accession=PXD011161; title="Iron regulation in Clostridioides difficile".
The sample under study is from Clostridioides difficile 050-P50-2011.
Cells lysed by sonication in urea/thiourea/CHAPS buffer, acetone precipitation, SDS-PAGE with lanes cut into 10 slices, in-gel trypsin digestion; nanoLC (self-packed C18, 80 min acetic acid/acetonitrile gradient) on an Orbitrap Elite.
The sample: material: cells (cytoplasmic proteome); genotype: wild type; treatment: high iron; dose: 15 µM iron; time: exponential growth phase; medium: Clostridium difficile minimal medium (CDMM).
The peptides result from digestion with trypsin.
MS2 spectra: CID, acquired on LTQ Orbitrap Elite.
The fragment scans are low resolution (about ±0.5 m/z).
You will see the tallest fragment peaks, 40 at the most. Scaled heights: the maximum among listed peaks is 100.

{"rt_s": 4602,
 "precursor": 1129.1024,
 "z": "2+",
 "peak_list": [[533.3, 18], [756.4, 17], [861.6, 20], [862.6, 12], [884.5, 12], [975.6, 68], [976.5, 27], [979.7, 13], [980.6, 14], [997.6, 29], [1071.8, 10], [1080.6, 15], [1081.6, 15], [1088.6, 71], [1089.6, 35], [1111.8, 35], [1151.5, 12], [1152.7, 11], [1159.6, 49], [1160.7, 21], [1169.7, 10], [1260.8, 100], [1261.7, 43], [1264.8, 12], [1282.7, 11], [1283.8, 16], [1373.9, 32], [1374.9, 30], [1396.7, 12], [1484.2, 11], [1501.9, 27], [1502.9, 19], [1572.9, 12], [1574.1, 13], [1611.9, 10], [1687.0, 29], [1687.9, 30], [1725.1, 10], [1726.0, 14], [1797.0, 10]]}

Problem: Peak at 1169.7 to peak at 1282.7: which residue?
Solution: The gap equals 113.0 and corresponds to leucine or isoleucine (L/I), which has a residue mass of 113.1.

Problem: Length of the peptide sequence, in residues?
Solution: Peptide length = 22 residues.

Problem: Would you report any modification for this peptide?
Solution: None to report.

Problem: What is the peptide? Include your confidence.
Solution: {"DAIASINAQITALNSQIASLDK": "99%"}

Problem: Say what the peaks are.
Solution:
* 533.3 = y5
* 861.6 = y8
* 975.6 = y9
* 1088.6 = y10
* 1159.6 = y11
* 1260.8 = y12
* 1373.9 = y13
* 1501.9 = y14
* 1572.9 = y15
* 1687.0 = y16
* 979.7 = y19++
* 1071.8 = y21++
* 756.4 = b8
* 884.5 = b9
* 997.6 = b10
* 1169.7 = b12
* 1282.7 = b13
* 1396.7 = b14
* 1611.9 = b16
* 1725.1 = b17
* 980.6 = b10-NH3
* 1080.6 = b11-H2O
* 1264.8 = b13-H2O
* 862.6 = y8 iso1
* 976.5 = y9 iso1
* 1089.6 = y10 iso1
* 1160.7 = y11 iso1
* 1261.7 = y12 iso1
* 1374.9 = y13 iso1
* 1502.9 = y14 iso1
* 1574.1 = y15 iso1
* 1687.9 = y16 iso1